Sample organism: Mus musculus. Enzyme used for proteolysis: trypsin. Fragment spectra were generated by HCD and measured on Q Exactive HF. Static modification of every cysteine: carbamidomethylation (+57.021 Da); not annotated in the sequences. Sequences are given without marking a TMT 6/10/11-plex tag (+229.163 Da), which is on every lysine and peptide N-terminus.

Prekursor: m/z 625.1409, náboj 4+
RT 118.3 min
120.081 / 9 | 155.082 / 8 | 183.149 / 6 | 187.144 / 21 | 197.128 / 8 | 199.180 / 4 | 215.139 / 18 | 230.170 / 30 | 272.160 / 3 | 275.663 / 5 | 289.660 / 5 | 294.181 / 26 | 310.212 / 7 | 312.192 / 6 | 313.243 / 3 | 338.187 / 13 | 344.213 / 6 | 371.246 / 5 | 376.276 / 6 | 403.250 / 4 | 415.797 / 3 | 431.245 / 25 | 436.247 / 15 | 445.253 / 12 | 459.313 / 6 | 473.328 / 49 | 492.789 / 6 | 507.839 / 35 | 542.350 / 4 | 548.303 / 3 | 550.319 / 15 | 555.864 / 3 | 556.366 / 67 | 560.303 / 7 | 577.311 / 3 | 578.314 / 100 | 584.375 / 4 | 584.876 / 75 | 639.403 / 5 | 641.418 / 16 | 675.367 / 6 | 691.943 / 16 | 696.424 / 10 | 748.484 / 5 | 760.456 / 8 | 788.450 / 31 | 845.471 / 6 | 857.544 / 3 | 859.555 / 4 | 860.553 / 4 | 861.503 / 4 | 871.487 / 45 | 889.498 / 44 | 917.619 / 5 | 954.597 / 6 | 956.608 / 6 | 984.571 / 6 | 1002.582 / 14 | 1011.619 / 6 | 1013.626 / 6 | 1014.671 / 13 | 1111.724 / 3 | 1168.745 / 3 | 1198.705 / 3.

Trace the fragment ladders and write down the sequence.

The precursor ion (m/z 625.1409, charge 4+) has a neutral mass of 2496.534 Da.

From the C-terminus, the y series, with water plus one proton (19.018) as its origin:
y1 376.276: +357.258 = K(+229.16)
y2 473.328: +97.052 = P
y4 917.619: +444.291 = a gap consistent with K(+229.16) + S
y5 1014.671: +97.052 = P
y6 1111.724: +97.053 = P
y7 1168.745: +57.021 = G
Between the last y ion and the whole peptide (MH+): 1328.80 = residues not identified by this step

Reading from the N-terminal end, the b series starts at a proton (1.007):
b1 344.213: +343.206 = N with the terminal +229.16
b2 431.245: +87.032 = S
b3 578.314: +147.069 = F
b4 675.367: +97.053 = P
b5 788.450: +113.083 = L/I
b6 889.498: +101.048 = T
b7 1002.582: +113.084 = L/I

From b 1002.582, y 1168.745 and the neutral mass: 327.22 = residues not identified by this step

Together the steps give NSFPLTL[327.22]GPP[444.291]PK, with each open stretch written as its mass. Each L may be isoleucine.

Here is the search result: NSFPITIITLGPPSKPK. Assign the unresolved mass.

327.22: ITL, 327.216 by calculation
444.291: SK[+229.1629], 444.290 by calculation
Its calculated mass is 2496.529 Da, and the precursor gives 2496.534.

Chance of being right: 99%
Annotated peaks: y1 (376.276); y2 (473.328); y3²⁺ (415.797); y4 (917.619); y4²⁺ (459.313); y5 (1014.671); y5²⁺ (507.839); y6 (1111.724); y6²⁺ (556.366); y6³⁺ (371.246); y7 (1168.745); y7²⁺ (584.876); y8²⁺ (641.418); y9²⁺ (691.943); y10²⁺ (748.484); b1 (344.213); b2 (431.245); b3 (578.314); b4 (675.367); b5 (788.450); b6 (889.498); b7 (1002.582); b3-H2O (560.303); b6-H2O (871.487); b7-H2O (984.571); b9-H2O (1198.705); a2 (403.250); a3 (550.319); a5 (760.456); a6 (861.503); int. GP (155.082); int. IT-CO (187.144); int. IT-H2O (197.128); int. IT (215.139); int. TLG (272.160); int. PIT-H2O (294.181); int. PIT (312.192); int. PSK (542.350); int. PPSK (639.403); imm. F (120.081); intact tag (230.170)